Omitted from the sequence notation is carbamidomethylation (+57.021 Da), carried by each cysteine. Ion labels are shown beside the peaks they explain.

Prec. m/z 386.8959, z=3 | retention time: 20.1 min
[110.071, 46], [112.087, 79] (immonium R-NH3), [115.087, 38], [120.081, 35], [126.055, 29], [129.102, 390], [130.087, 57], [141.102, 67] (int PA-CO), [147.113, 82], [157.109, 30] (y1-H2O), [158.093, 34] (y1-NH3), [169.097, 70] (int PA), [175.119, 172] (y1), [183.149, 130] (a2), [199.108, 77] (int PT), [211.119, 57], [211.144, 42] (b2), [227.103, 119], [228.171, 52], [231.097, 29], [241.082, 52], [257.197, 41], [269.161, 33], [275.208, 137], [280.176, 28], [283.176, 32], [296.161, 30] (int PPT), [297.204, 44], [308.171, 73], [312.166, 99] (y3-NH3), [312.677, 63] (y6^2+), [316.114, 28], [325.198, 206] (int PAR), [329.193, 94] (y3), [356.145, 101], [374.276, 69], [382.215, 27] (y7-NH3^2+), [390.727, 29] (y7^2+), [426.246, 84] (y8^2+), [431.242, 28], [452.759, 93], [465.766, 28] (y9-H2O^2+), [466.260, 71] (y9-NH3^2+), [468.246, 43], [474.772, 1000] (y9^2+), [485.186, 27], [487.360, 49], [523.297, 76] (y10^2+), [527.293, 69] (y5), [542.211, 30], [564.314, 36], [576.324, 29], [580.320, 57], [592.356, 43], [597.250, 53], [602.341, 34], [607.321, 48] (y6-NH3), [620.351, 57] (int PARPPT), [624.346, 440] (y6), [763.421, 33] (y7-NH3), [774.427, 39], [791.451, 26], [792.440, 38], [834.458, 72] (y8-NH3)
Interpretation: LPPARPPTPGR, very strong
Elemental formula: C52H87N17O13; Explained intensity: 59%; Cleavages seen: 8 of 10

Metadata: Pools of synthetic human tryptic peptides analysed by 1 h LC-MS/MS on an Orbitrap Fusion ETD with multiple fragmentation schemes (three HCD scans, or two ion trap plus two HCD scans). Sample details: run type: standard. Note that fragmentation was by HCD. Source: synthetic peptides.